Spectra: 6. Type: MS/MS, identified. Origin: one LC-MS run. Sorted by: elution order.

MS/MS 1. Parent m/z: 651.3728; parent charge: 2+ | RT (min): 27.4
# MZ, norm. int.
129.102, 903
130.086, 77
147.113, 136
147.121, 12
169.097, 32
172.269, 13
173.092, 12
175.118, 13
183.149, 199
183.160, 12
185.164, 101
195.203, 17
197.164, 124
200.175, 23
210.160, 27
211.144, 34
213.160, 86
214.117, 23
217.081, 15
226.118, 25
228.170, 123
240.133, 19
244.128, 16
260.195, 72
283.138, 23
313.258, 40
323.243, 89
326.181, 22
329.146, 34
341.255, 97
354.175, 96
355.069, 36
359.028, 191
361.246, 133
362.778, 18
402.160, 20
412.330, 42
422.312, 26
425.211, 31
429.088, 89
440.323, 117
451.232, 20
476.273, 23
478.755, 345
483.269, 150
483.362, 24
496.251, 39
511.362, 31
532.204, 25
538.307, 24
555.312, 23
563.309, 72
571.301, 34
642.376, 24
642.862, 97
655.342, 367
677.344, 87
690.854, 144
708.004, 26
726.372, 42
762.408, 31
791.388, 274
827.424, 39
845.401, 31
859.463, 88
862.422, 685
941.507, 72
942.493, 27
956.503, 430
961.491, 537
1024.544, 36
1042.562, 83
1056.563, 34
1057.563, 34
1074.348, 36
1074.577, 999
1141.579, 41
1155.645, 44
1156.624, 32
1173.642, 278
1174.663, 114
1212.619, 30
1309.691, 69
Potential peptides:
1. KVLVANNSDTLK, probability 99%
Identified fragments: {"y1": 147.113, "y2": 260.195, "y3": 361.246, "y4": 476.273, "y5": 563.309, "y6": 677.344, "y7": 791.388, "y8": 862.422, "y9": 961.491, "y10": 1074.577, "y11": 1173.642, "b2": 228.170, "b3": 341.255, "b4": 440.323, "b5": 511.362, "b9": 941.507, "b10": 1042.562, "b11": 1155.645, "y1-H2O": 129.102, "y1-NH3": 130.086, "y8-NH3": 845.401, "y10-H2O": 1056.563, "y10-NH3": 1057.563, "y11-NH3": 1156.624, "b2-H2O": 210.160, "b2-NH3": 211.144, "b3-H2O": 323.243, "b4-H2O": 422.312, "b10-H2O": 1024.544, "a2": 200.175, "a3": 313.258, "a4": 412.330, "a5": 483.362, "parent-H2O 2+": 642.376, "parent-NH3 2+": 642.862, "VL-CO internal": 185.164, "VL internal": 213.160, "DT internal": 217.081}

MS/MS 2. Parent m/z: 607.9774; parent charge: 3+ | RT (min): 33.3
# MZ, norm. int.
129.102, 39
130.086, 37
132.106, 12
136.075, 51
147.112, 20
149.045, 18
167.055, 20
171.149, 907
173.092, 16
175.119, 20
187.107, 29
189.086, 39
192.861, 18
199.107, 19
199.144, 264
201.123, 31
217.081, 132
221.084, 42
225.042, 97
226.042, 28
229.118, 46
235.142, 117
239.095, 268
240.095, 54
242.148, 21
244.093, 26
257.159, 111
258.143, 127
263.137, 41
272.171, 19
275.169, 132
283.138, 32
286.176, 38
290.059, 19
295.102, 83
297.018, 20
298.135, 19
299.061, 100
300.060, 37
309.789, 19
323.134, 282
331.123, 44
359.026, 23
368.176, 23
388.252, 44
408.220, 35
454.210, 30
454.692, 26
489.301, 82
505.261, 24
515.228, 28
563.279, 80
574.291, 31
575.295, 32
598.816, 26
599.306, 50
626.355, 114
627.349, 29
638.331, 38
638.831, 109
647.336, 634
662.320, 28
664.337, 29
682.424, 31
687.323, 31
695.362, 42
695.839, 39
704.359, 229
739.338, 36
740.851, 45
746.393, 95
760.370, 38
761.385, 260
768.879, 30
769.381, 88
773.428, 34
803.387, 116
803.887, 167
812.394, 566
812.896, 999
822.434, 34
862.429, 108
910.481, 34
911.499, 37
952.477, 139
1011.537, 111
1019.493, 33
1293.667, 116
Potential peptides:
1. VVSENPGQTHFHTIQK, probability 99%
Identified fragments: {"y1": 147.112, "y2": 275.169, "y3": 388.252, "y4": 489.301, "y5": 626.355, "y6": 773.428, "y7": 910.481, "y8": 1011.537, "y10 2+": 598.816, "y11": 1293.667, "y11 2+": 647.336, "y12 2+": 704.359, "y13 2+": 768.879, "y14 2+": 812.394, "b2": 199.144, "b3": 286.176, "y1-H2O": 129.102, "y1-NH3": 130.086, "y2-H2O": 257.159, "y2-NH3": 258.143, "y11-H2O 2+": 638.331, "y11-NH3 2+": 638.831, "y12-H2O 2+": 695.362, "y12-NH3 2+": 695.839, "y13-NH3 2+": 760.370, "y14-H2O 2+": 803.387, "y14-NH3 2+": 803.887, "a2": 171.149, "VS internal": 187.107, "SE-CO internal": 189.086, "SE internal": 217.081, "IQ internal": 242.148, "EN internal": 244.093, "PGQ internal": 283.138, "SEN internal": 331.123, "y14 2+ iso1": 812.896}

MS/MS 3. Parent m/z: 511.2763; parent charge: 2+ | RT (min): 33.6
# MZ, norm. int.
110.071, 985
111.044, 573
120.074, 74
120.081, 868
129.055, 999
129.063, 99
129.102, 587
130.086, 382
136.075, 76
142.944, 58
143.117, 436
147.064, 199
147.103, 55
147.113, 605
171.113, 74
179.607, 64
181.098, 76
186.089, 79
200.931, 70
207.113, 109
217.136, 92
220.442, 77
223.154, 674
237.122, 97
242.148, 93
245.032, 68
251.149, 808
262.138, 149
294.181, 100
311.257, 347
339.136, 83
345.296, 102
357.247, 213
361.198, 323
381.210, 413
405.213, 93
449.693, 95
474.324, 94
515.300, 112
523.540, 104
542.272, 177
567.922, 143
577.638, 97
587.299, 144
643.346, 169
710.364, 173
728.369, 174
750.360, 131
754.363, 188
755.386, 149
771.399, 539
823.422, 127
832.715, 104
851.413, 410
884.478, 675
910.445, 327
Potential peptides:
1. HLQYVSFK, probability 99%
Identified fragments: {"y1": 147.113, "y2": 294.181, "y3": 381.210, "y5": 643.346, "y6": 771.399, "y7": 884.478, "b2": 251.149, "b4": 542.272, "b6": 728.369, "y1-H2O": 129.102, "y1-NH3": 130.086, "y6-NH3": 754.363, "b3-H2O": 361.198, "b6-H2O": 710.364, "a2": 223.154, "LQ internal": 242.148, "LQY internal": 405.213, "immonium H": 110.071, "immonium F": 120.081, "immonium Y": 136.075}

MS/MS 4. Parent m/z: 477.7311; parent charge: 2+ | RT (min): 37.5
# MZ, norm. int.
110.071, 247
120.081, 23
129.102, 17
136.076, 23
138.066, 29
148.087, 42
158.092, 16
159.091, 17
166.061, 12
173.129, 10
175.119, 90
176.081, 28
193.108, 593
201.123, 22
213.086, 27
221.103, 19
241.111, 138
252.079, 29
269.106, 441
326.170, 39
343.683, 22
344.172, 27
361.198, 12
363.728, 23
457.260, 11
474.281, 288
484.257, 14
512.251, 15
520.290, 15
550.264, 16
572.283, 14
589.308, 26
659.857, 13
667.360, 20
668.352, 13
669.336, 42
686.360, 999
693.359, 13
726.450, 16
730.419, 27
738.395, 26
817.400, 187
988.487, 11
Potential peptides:
1. HMPDLWR, probability 99%
Identified fragments: {"y1": 175.119, "y2": 361.198, "y3": 474.281, "y4": 589.308, "y5": 686.360, "y5 2+": 343.683, "y6": 817.400, "b2": 269.106, "y1-NH3": 158.092, "y2-NH3": 344.172, "y4-NH3": 572.283, "y5-H2O": 668.352, "y5-NH3": 669.336, "a2": 241.111, "PD internal": 213.086, "PDL internal": 326.170, "PDLW internal": 512.251, "immonium H": 110.071, "immonium W": 159.091}

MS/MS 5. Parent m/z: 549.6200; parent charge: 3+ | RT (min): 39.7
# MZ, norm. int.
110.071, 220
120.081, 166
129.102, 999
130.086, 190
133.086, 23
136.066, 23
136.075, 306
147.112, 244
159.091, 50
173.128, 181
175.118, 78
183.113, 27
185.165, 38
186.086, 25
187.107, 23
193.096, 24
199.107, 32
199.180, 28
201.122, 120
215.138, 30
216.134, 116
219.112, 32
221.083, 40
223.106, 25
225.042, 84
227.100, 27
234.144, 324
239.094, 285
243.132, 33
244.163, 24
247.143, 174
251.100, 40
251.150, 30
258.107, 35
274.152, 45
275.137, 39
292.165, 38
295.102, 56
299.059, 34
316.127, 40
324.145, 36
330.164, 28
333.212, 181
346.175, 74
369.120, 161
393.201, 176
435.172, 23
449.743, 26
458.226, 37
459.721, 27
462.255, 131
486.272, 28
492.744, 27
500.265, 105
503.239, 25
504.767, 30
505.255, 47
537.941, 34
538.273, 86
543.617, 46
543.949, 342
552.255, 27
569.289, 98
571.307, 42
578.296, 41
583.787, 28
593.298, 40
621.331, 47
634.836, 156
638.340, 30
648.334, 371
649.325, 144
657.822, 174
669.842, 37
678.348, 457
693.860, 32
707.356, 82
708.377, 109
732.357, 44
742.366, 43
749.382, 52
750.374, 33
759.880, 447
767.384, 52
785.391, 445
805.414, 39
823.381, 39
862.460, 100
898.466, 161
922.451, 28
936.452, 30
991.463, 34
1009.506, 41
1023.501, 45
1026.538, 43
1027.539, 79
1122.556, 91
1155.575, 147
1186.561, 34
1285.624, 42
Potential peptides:
1. KYSLEQIHWEVSK, probability 99%
Identified fragments: {"y1": 147.112, "y2": 234.144, "y3": 333.212, "y4": 462.255, "y5": 648.334, "y6": 785.391, "y6 2+": 393.201, "y7": 898.466, "y7 2+": 449.743, "y8": 1026.538, "y9": 1155.575, "y9 2+": 578.296, "y10 2+": 634.836, "y11 2+": 678.348, "y12 2+": 759.880, "b2": 292.165, "b5": 621.331, "b6": 749.382, "b7": 862.460, "b8 2+": 500.265, "b9 2+": 593.298, "b10 2+": 657.822, "b11 2+": 707.356, "y1-H2O": 129.102, "y1-NH3": 130.086, "y2-H2O": 216.134, "y6-H2O": 767.384, "y8-NH3": 1009.506, "y8-H2O 2+": 504.767, "y8-NH3 2+": 505.255, "y9-H2O 2+": 569.289, "y11-NH3 2+": 669.842, "b2-H2O": 274.152, "b2-NH3": 275.137, "b6-NH3": 732.357, "b10-NH3 2+": 649.325, "b12-NH3 2+": 742.366, "parent-H2O 3+": 543.617, "parent-NH3 3+": 543.949, "SL-CO internal": 173.128, "SL-H2O internal": 183.113, "VS internal": 187.107, "SL internal": 201.122, "LE-CO internal": 215.138, "YS-CO internal": 223.106, "LE internal": 243.132, "YS internal": 251.100, "IH internal": 251.150, "EQ internal": 258.107, "WE internal": 316.127, "HW internal": 324.145, "SLE internal": 330.164, "SLEQ internal": 458.226, "HWEV internal": 552.255, "immonium H": 110.071, "immonium Y": 136.075, "immonium W": 159.091}

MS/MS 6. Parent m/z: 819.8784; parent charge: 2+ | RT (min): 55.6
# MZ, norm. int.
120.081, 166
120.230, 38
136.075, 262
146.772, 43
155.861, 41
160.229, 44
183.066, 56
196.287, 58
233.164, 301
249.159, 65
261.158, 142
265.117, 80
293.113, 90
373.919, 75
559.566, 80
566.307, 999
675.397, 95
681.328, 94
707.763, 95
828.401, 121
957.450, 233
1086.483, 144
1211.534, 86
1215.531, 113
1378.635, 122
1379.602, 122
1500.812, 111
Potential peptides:
1. FLYEEEFDPFFR, probability 99%
Identified fragments: {"y4": 566.307, "y5": 681.328, "y6": 828.401, "y7": 957.450, "y8": 1086.483, "y9": 1215.531, "b2": 261.158, "a2": 233.164, "YE-CO internal": 265.117, "YE internal": 293.113, "immonium F": 120.081, "immonium Y": 136.075}

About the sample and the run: Organism: Homo sapiens. Ion dissociation was performed by HCD.